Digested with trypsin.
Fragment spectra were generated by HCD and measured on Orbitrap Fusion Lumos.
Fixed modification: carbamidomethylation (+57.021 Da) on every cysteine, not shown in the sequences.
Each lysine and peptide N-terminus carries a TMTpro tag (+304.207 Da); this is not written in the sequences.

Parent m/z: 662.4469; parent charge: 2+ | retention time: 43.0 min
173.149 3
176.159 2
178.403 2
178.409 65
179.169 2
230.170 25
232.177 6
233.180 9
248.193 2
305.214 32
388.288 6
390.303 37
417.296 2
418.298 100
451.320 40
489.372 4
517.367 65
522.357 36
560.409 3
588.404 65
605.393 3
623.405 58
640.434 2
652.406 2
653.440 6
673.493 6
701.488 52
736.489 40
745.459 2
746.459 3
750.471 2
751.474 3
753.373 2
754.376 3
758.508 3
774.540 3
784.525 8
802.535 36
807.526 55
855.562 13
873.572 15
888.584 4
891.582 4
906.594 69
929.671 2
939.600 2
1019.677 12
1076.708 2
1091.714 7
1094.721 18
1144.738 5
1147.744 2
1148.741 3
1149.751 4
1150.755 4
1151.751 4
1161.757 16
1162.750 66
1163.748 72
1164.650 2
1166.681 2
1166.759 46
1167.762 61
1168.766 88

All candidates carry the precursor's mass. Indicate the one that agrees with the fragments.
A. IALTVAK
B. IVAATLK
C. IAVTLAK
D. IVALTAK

Answer: D, IVALTAK.

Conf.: almost certain
Matched peaks:
305.214  intact tag
390.303  a1
418.298  b1
451.320  y1
489.372  a2
517.367  b2
522.357  y2
560.409  a3
588.404  b3
605.393  y3-H2O
623.405  y3
653.440  p-H2O^2+
673.493  a4
701.488  b4
736.489  y4
774.540  a5
784.525  b5-H2O
802.535  b5
807.526  y5
855.562  b6-H2O
873.572  b6
888.584  y6-H2O
906.594  y6